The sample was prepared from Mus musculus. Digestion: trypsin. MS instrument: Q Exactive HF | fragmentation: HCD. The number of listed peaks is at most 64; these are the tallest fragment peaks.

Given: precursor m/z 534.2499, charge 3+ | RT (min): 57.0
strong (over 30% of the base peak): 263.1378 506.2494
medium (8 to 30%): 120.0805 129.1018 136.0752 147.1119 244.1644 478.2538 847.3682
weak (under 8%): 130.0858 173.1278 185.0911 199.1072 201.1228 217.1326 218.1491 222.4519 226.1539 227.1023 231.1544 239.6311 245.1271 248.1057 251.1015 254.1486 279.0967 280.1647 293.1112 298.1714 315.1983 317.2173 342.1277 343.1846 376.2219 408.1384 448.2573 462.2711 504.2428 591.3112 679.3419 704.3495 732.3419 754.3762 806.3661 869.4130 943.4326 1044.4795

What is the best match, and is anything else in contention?
RWYPEDYEFAPK, 99%

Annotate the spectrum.
ion	m/z
Imm-F	120.0805
y1-H2O+	129.1018
y1-NH3+	130.0858
Imm-Y	136.0752
y1+	147.1119
internal PE-CO	199.1072
y2-H2O+	226.1539
internal PE	227.1023
y2+	244.1644
internal DY-CO	251.1015
internal DY	279.0967
internal YE	293.1112
y3-NH3+	298.1714
y3+	315.1983
internal PED	342.1277
b2+	343.1846
internal EDY	408.1384
y4+	462.2711
a3+	478.2538
b3+	506.2494
y5+	591.3112
a5+	704.3495
b5+	732.3419
y6+	754.3762
b6+	847.3682

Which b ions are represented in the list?
b2, b3, b5 and b6.